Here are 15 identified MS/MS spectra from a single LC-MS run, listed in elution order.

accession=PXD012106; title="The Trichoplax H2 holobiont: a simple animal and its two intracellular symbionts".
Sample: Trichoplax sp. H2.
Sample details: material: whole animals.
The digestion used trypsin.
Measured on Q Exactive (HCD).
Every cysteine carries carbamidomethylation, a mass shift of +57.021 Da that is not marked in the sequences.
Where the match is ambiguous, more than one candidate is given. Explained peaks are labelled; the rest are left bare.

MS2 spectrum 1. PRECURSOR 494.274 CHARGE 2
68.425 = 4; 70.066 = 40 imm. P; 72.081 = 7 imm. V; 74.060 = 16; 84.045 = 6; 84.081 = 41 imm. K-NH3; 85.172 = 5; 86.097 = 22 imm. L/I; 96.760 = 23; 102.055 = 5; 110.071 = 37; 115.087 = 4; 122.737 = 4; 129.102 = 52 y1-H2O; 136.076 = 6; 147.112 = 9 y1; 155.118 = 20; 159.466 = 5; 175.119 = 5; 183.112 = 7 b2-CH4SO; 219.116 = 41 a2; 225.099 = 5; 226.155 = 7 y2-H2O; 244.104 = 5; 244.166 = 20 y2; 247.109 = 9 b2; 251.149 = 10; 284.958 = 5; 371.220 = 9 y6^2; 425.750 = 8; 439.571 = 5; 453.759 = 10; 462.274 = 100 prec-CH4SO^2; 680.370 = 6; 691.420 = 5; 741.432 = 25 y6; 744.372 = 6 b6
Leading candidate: M[Oxidation]VLNRNPK
Est. probability: 90%
Cleavages seen: 3 of 7
Residues whose order the peaks leave open: M1-V2, L3-N6

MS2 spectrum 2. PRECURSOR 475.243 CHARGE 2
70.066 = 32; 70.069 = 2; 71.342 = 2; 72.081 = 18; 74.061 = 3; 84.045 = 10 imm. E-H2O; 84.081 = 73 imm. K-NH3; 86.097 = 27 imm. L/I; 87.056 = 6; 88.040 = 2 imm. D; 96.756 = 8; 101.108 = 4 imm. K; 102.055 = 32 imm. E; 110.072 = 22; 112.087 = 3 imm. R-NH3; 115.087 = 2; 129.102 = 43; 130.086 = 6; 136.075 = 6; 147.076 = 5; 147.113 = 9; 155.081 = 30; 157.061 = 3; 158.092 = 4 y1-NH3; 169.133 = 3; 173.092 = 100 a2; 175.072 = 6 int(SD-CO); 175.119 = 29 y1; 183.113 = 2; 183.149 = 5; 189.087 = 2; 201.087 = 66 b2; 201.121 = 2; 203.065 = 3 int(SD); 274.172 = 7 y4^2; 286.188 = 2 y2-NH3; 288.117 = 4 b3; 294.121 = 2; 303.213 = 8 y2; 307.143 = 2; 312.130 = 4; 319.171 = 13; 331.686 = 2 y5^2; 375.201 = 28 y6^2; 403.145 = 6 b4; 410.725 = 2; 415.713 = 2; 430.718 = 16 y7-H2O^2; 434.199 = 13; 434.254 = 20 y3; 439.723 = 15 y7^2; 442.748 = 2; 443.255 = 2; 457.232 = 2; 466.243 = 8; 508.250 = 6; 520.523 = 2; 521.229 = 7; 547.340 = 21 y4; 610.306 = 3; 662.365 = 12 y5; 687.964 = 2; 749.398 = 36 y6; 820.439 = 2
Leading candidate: AESDIMKR
Est. probability: 99%
Cleavages seen: 7 of 7
Residues whose order the peaks leave open: none

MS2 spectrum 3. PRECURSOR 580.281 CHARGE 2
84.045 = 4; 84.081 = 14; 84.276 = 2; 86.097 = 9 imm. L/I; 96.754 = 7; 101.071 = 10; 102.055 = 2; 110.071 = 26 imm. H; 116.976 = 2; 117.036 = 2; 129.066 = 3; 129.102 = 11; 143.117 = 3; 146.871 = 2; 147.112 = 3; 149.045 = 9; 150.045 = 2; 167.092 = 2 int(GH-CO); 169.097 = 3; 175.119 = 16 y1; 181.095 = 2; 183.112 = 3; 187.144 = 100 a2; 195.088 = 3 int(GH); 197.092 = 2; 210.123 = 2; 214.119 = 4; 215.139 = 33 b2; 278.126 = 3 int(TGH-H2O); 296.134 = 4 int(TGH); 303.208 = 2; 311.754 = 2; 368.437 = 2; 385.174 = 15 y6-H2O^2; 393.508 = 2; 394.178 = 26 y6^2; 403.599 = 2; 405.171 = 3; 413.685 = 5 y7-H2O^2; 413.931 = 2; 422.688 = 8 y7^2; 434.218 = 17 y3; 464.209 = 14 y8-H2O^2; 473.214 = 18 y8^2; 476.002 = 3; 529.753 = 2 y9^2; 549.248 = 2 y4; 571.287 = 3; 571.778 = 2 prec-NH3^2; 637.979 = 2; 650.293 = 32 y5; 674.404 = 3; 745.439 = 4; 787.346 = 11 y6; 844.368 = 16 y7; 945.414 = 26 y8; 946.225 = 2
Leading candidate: TLTGHTDCVR
Est. probability: 99%
Cleavages seen: 8 of 9
Residues whose order the peaks leave open: C8-V9

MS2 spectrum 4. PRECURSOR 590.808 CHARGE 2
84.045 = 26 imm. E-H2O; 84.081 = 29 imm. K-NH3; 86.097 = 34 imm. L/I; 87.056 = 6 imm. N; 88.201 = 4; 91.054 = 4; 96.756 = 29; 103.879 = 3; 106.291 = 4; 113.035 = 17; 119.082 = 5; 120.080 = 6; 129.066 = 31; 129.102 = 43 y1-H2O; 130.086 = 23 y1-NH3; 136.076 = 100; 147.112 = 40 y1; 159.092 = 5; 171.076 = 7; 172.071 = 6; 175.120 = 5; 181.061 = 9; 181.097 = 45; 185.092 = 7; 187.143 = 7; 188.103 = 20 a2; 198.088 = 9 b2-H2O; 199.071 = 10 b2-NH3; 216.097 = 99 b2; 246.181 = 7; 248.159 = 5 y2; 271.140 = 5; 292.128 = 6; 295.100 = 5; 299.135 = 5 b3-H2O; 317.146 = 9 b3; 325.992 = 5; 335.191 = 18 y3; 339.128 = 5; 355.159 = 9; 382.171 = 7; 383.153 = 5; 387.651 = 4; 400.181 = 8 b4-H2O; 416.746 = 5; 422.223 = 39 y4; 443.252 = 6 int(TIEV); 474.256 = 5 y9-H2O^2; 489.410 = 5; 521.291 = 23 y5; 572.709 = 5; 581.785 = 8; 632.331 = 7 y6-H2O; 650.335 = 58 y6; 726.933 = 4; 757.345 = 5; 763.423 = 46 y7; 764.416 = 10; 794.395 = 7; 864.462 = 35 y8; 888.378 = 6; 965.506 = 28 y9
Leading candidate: TNTTIEVSSTK
Est. probability: 99%
Cleavages seen: 9 of 10
Residues whose order the peaks leave open: T1-N2

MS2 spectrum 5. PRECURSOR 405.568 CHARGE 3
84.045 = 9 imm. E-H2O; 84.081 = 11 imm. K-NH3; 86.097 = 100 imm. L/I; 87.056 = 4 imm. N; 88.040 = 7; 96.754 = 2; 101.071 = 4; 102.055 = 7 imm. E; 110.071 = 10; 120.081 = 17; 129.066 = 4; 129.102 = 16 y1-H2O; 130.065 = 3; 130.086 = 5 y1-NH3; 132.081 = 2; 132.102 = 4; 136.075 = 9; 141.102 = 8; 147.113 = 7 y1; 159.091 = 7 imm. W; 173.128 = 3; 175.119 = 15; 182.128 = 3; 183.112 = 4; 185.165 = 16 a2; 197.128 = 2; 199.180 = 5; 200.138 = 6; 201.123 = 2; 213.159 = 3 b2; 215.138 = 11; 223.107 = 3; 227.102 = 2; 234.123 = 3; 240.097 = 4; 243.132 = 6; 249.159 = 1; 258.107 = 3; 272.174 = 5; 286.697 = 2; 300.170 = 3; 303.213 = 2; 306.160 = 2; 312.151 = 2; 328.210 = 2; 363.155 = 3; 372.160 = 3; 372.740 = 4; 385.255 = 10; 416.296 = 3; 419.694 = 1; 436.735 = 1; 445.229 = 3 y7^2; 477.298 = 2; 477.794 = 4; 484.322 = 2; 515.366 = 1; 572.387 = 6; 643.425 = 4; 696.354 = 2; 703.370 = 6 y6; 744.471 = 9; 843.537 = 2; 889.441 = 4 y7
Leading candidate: VIIWAENNKK
Est. probability: 90%
Cleavages seen: 4 of 9
Residues whose order the peaks leave open: V1-I2, A5-K9

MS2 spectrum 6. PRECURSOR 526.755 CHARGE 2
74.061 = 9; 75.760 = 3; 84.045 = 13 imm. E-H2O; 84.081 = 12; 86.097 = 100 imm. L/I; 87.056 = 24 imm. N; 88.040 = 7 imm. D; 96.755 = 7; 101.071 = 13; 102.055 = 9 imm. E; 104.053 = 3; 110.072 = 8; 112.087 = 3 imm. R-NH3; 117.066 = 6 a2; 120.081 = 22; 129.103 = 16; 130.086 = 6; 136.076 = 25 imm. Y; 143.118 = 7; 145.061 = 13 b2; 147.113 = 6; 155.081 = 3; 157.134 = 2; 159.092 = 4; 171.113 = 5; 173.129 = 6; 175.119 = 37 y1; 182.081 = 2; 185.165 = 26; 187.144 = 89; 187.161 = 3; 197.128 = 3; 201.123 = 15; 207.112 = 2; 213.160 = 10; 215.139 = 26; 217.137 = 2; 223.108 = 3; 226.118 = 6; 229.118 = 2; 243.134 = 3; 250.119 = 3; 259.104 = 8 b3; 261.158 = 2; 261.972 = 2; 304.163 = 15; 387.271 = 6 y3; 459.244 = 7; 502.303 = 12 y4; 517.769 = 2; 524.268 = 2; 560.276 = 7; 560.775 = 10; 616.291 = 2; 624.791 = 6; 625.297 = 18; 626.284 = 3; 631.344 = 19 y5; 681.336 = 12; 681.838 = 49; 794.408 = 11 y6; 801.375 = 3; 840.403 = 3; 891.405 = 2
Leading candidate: SGNYEDLVR
Est. probability: 99%
Cleavages seen: 6 of 8
Residues whose order the peaks leave open: S1-G2, L7-V8

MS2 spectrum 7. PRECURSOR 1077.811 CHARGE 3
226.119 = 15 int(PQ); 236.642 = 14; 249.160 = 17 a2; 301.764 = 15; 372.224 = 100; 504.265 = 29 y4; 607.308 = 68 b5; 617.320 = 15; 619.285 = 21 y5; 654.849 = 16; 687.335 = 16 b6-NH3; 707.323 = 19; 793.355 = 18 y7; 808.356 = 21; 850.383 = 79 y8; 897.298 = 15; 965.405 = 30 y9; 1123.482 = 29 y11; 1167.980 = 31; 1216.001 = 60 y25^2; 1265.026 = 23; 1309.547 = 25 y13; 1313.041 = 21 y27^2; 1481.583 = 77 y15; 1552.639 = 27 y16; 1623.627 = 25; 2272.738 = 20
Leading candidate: LYKDSPPPPQGQNADAAGDGESADGSSDKDEL
Est. probability: 90%
Cleavages seen: 11 of 31
Residues whose order the peaks leave open: L1-S5, P8-A16, G18-D19, G20-E21, S22-A23, K29-L32

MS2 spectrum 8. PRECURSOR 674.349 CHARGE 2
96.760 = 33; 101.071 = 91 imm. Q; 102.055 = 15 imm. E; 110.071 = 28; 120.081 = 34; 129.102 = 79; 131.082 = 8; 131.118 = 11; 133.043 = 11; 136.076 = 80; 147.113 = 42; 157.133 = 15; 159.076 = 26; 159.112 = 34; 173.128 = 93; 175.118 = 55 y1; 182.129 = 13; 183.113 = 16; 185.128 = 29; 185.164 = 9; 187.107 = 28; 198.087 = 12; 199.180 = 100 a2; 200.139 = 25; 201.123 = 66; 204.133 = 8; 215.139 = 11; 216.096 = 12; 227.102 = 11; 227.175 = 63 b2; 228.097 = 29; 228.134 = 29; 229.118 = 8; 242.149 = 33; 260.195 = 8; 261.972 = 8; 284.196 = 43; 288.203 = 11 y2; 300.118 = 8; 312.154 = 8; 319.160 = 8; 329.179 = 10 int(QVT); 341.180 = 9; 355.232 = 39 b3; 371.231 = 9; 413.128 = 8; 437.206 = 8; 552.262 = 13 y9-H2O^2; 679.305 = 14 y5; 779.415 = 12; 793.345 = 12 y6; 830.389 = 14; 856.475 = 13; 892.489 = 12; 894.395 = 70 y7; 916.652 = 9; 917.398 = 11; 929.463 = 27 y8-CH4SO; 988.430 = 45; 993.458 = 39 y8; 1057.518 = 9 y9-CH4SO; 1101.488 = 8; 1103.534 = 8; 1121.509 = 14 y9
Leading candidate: LLQVTNEDM[Oxidation]IR
Est. probability: 99%
Cleavages seen: 7 of 10
Residues whose order the peaks leave open: E7-M9

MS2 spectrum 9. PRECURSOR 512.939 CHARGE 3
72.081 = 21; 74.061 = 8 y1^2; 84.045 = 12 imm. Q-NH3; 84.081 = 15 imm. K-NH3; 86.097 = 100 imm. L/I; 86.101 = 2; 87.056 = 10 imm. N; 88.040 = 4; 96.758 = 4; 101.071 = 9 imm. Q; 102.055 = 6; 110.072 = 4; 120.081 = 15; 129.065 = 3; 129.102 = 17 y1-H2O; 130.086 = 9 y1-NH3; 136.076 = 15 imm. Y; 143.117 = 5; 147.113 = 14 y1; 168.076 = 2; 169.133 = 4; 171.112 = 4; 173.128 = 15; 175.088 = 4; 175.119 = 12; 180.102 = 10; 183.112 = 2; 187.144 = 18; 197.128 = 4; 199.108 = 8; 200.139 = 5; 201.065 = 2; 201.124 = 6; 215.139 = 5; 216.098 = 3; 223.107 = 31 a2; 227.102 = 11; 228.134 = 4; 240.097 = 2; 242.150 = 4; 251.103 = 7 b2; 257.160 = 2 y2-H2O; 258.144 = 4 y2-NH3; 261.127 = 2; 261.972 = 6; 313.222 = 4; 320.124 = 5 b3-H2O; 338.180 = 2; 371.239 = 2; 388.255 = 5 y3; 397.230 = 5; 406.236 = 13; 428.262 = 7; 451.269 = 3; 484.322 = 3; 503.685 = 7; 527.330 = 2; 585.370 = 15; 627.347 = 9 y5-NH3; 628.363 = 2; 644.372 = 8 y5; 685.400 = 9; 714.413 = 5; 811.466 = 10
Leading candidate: SYSITNNIQQIQK
Est. probability: 90%
Cleavages seen: 4 of 12
Residues whose order the peaks leave open: S1-Y2, S3-I8, I11-Q12

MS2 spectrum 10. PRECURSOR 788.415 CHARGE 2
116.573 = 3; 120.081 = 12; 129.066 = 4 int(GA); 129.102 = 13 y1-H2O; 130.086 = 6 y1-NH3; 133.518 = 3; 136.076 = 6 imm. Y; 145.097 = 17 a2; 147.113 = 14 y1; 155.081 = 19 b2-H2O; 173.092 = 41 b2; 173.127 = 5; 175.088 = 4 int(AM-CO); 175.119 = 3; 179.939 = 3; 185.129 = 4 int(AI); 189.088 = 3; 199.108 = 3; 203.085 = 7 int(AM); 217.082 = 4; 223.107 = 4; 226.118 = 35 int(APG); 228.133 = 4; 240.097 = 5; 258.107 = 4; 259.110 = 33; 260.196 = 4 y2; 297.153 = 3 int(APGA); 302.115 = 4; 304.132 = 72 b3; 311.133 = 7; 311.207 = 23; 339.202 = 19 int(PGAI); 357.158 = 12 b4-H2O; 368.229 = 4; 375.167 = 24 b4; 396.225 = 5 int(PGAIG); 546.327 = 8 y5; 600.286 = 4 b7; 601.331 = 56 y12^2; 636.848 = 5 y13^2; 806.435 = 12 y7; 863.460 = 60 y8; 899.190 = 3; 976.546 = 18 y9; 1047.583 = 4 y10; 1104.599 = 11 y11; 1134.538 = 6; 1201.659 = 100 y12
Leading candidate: TAMAPGAIGPYSQALK
Est. probability: 99%
Cleavages seen: 11 of 15
Residues whose order the peaks leave open: T1-A2, P10-Y11, S12-A14

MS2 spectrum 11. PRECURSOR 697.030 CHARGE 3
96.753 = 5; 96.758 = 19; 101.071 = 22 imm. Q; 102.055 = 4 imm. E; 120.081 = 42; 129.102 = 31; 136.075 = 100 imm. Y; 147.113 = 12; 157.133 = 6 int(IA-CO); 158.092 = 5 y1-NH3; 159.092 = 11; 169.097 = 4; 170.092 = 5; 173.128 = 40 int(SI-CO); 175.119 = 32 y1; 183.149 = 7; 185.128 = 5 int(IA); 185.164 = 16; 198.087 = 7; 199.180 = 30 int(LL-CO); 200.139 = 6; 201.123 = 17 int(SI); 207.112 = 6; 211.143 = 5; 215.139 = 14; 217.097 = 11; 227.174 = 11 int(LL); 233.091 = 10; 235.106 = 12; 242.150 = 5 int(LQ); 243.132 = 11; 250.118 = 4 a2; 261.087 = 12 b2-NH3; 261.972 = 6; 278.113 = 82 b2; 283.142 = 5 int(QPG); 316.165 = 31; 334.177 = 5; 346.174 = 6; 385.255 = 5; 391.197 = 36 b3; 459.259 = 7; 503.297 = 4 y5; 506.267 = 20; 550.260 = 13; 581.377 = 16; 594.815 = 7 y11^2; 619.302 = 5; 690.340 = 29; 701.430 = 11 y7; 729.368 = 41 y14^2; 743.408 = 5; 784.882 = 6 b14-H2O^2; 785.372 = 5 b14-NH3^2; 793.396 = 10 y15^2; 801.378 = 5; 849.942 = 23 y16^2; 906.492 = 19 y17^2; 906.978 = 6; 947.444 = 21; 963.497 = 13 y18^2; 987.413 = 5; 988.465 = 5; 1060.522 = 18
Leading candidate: YNLLQPGDRSEDVVSIAGR
Est. probability: 99%
Cleavages seen: 9 of 18
Residues whose order the peaks leave open: P6-D8, R9-D12, S15-G18
Probable second peptide in the scan: FSVIEQPSPFDK (2+, m/z 697.35): y1 147.113, b2 235.106, b3 334.177, y6 690.340, y8 947.444, y9 1060.522

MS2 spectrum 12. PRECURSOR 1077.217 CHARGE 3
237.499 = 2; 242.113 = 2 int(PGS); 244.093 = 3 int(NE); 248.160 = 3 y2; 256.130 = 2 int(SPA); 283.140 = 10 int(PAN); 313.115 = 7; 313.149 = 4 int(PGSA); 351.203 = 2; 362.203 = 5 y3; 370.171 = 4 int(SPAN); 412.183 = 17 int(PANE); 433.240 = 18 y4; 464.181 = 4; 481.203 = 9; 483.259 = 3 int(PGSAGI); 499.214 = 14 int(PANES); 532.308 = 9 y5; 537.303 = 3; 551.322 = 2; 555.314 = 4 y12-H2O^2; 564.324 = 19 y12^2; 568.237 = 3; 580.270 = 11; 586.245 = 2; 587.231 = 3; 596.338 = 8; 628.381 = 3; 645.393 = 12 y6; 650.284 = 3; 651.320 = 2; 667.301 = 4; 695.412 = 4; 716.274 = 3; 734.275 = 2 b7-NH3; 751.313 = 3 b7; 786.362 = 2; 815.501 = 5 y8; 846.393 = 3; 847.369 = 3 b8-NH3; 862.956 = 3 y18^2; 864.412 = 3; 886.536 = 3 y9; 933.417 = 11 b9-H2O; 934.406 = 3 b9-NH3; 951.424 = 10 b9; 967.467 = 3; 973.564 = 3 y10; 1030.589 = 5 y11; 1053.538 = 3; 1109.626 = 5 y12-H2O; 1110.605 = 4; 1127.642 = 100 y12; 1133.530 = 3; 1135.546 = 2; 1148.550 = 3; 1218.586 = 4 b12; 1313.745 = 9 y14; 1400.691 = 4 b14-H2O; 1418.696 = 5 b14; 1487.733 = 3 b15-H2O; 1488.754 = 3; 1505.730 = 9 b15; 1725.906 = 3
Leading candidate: QGFGMTELSPVATVSPANESVPGSAGILVANTK
Est. probability: 99%
Cleavages seen: 16 of 32
Residues whose order the peaks leave open: Q1-E7, L8-S9, P10-A12, T13-V14, P16-E19, S20-V21, G26-I27, T32-K33

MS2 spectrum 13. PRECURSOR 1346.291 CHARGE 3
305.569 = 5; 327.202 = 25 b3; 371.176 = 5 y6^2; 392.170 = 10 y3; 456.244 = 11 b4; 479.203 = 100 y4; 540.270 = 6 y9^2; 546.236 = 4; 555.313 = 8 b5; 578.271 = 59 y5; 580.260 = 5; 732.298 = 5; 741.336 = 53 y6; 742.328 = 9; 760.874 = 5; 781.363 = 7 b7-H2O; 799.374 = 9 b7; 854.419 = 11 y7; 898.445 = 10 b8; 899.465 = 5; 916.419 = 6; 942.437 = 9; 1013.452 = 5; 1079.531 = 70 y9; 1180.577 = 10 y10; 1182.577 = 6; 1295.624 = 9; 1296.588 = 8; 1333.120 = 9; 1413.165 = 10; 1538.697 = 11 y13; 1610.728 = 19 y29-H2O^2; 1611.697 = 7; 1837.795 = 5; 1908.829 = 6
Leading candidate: NLVEVDEVDSLCPITGCQVADLANEDTPQLYVSCGR
Est. probability: 90%
Cleavages seen: 13 of 35
Residues whose order the peaks leave open: N1-V3, D6-E7, D9-A23, N24-D26, P28-Q29, C34-R36

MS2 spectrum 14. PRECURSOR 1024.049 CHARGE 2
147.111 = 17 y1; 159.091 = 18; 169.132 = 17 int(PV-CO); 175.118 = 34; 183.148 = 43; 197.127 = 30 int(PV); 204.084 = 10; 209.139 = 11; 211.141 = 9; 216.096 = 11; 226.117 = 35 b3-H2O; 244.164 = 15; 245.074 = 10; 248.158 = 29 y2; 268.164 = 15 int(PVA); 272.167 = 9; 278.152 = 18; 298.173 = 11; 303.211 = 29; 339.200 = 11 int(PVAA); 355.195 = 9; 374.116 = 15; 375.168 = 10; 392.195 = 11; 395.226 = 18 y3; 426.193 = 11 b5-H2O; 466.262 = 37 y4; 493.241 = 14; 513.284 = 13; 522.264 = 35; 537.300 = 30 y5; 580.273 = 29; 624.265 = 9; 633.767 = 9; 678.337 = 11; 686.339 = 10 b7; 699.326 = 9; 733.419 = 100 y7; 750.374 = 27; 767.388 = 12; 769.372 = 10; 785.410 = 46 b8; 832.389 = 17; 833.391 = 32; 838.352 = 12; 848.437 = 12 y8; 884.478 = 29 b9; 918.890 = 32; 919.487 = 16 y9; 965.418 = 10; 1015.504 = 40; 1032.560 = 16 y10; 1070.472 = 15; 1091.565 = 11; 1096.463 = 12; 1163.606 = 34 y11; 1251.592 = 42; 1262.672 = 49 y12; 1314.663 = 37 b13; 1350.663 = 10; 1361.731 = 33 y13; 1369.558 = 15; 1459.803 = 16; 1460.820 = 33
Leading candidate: SVGAENKVVMLADPVAAFTK
Est. probability: 99%
Cleavages seen: 12 of 19
Residues whose order the peaks leave open: S1-K7, P14-V15

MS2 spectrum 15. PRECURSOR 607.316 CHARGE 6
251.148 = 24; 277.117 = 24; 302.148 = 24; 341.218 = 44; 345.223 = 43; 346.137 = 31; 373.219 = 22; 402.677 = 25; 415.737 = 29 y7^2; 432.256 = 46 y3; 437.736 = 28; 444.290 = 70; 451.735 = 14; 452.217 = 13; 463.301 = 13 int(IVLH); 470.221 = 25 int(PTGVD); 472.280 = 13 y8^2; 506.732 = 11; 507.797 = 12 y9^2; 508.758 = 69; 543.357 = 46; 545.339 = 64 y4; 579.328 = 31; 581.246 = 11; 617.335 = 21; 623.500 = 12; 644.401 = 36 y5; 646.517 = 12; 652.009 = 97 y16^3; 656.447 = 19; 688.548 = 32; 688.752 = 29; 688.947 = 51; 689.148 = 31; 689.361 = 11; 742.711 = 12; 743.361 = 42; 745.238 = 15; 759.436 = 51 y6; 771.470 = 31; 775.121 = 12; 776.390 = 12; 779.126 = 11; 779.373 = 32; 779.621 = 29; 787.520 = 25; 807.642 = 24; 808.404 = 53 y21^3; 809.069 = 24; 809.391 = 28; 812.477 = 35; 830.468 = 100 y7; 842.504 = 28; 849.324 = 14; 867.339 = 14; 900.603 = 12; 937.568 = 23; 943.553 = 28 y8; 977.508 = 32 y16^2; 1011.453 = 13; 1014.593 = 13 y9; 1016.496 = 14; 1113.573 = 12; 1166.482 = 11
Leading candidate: SIIVLHACAHNPTGVDPNREQWEAIADVIKER
Est. probability: 90%
Cleavages seen: 9 of 31
Residues whose order the peaks leave open: S1-N11, P12-D16, P17-E23, K30-R32